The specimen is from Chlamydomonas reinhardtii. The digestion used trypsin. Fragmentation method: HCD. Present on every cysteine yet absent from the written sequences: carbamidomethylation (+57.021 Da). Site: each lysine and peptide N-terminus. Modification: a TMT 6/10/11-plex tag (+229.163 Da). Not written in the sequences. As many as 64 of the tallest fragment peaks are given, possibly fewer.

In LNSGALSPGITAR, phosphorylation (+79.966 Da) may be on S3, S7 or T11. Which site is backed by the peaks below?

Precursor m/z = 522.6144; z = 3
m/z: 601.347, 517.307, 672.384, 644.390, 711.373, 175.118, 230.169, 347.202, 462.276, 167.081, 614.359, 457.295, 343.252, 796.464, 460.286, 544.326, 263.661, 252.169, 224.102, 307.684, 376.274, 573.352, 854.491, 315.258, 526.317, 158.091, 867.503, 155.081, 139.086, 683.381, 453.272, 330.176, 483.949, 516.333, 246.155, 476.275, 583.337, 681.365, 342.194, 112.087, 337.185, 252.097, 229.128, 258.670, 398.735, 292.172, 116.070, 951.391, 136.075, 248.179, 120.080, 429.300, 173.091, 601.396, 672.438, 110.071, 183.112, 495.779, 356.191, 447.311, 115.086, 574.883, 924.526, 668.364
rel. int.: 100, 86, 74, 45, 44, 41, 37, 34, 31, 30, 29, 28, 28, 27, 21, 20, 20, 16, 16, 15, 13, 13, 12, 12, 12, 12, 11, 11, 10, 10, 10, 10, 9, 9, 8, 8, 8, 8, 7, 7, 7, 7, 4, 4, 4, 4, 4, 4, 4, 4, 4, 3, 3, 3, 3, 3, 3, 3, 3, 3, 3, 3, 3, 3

b3+ at 544.326, b4+ at 601.347 and b5+ at 672.384 will fit S7 but will not fit S3. Modification at S7 explains y3+ at 347.202, y5+ at 517.307 and y6+ at 614.359; modification at T11 does not. S7 is the site: LNSGALS(ph)PGITAR.

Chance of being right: 99%
Assignments: 601.347 (b4+), 517.307 (y5+), 672.384 (b5+), 644.390 (a5+), 175.118 (y1+), 230.169 (intact tag), 347.202 (y3+), 614.359 (y6+), 457.295 (b2+), 343.252 (b1+), 796.464 (y8-H3PO4+), 460.286 (y4+), 544.326 (b3+), 307.684 (y6++), 573.352 (a4+), 854.491 (b7-H3PO4+), 315.258 (a1+), 526.317 (b3-H2O+), 158.091 (y1-NH3+), 867.503 (y9-H3PO4+), 155.081 (internal-PG), 683.381 (y7-H3PO4+), 330.176 (y3-NH3+), 516.333 (a3+), 246.155 (y2+), 583.337 (b4-H2O+), 342.194 (y7-H3PO4++), 112.087 (immonium R-NH3), 229.128 (y2-NH3+), 398.735 (y8-H3PO4++), 429.300 (a2+), 173.091 (internal-TA), 924.526 (y10-H3PO4+)